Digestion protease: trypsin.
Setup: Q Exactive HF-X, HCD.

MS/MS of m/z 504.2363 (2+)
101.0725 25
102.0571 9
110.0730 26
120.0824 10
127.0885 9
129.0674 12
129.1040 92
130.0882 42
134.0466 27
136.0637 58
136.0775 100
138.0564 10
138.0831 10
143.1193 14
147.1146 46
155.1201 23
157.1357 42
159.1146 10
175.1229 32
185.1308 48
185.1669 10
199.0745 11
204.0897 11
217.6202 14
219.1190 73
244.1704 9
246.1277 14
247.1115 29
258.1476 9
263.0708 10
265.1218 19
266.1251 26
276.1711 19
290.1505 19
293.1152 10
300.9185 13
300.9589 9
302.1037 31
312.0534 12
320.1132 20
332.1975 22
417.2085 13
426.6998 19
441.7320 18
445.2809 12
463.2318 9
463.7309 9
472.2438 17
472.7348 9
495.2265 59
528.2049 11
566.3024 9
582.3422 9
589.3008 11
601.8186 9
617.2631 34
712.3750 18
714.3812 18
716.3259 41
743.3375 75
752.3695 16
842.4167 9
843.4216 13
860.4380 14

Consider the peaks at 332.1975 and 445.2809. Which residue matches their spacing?
That is a gap of 113.0834, so it matches leucine or isoleucine (L/I) (residue mass 113.0841).

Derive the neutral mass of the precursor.
The m/z less the proton mass (1.00728), all multiplied by 2, is 1006.458 Da.

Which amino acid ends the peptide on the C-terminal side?
Lysine (K).

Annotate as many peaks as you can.
147.1146 [y1] | 332.1975 [y3] | 445.2809 [y4] | 582.3422 [y5] | 860.4380 [y7] | 263.0708 [b2] | 129.1040 [y1-H2O] | 130.0882 [y1-NH3] | 258.1476 [y2-NH3] | 842.4167 [y7-H2O] | 843.4216 [y7-NH3] | 199.0745 [b2-CH4SO] | 472.2438 [parent-CH4SO++] | 495.2265 [parent-H2O++] | 101.0725 [immonium Q] | 110.0730 [immonium H] | 136.0775 [immonium Y]

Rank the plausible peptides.
M(+15.99)DYHIGQK, 90%

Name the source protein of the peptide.
S1 RNA-binding domain-containing protein (KII88_01560, A0AB35FY29, Leuconostoc gelidum), residues 1 to 8 (other genes whose proteins hold it: 2).

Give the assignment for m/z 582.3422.
m/z 582.3422 is labelled y5, which refers to the last 5 residues (HIGQK), charge 1+.

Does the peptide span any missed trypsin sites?
None were missed.